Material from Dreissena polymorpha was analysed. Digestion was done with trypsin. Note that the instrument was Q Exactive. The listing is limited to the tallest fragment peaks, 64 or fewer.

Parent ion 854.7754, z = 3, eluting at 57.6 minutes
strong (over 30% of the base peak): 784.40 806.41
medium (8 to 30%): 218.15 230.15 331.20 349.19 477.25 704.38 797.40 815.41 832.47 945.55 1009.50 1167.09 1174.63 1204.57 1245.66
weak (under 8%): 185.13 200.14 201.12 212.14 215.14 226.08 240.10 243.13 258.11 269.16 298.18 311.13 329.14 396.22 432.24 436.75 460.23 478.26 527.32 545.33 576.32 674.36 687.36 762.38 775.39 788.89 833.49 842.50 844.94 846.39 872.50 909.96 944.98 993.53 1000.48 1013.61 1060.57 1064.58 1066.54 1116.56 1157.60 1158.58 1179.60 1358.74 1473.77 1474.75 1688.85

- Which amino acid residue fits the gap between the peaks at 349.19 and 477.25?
  Difference 128.06, in line with glutamine (Q) (residue mass 128.06).

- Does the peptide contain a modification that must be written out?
  No modification to report.

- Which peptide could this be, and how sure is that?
  TKTTLEAENTDLANDLKQVQMAK
Confidence in the match: very strong, 99%
Other possibilities: none in contention

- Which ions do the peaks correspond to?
  y2 = 218.15, y3 = 349.19, y4 = 477.25, y5 = 576.32, y6 = 704.38, y7 = 832.47, y8 = 945.55, y9 = 1060.57, y10 = 1174.63, y11 = 1245.66, y12 = 1358.74, y13 = 1473.77, y15 = 1688.85, y15^2 = 844.94, y17^2 = 944.98, y18^2 = 1009.50, y20^2 = 1116.56, y21^2 = 1167.09, b2 = 230.15, b3 = 331.20, b4 = 432.24, b5 = 545.33, b11 = 1204.57, y2-18 = 200.14, y2-17 = 201.12, y4-17 = 460.23, y6-17 = 687.36, y10-17 = 1157.60, y18-18^2 = 1000.48, y21-17^2 = 1158.58, b2-18 = 212.14, b5-18 = 527.32, int(LA) = 185.13, int(TL) = 215.14, int(LE) = 243.13